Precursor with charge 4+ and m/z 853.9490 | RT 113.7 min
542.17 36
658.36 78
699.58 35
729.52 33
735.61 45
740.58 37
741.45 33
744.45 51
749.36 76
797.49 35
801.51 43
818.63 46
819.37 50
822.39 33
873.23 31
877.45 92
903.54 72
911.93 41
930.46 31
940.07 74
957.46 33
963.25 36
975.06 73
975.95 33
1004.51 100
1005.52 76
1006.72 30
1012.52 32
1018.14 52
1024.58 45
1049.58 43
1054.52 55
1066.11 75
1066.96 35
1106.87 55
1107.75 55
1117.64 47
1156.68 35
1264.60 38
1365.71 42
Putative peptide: SR[Label:13C(6)]QELEQHSVDTASTSDAVTFITYVQSLK[Label:2H(4)]R[Label:13C(6)] (90%)
PTMs: a heavy SILAC label on R2, a SILAC label on K29 and a heavy SILAC label on R30; Monoisotopic mass: 3411.7611 Da; Precursor error: +1.7 ppm; Matched intensity: 49%; Backbone bonds with an ion: 13 of 29; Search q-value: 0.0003; Observed mass: 3411.767 Da
What each peak is: y6 at 740.58, y7 at 903.54, y8 at 1004.51, y9 at 1117.64, y10 at 1264.60, y11 at 1365.71, y19++ at 1049.58, y20++ at 1106.87, y21++ at 1156.68, b6 at 749.36, b7 at 877.45, b11++ at 658.36, b13++ at 744.45, b18++ at 975.06, b19++ at 1024.58, y8 isotope at 1005.52

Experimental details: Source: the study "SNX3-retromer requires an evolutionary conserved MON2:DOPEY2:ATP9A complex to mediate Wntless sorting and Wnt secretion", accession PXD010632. The sample was prepared from Homo sapiens. SILAC-labelled (light/medium/heavy) RPE-1 cells lysed in NP40 buffer; GFP nanotrap immunoisolation; pooled beads eluted in LDS buffer; SDS-PAGE separation; LC-MS/MS on LTQ Orbitrap Velos. Recorded for this sample: strain: RPE-1; material: cell lysate; extract: GFP nanotrap immunoprecipitation; silac channels: GFP (light), GFP-SNX3 (medium), GFP-SNX12 (heavy). Protease for the digest: trypsin. MS/MS on LTQ Orbitrap Velos, fragmentation by CID. The fragment scans are low resolution (about ±0.5 m/z).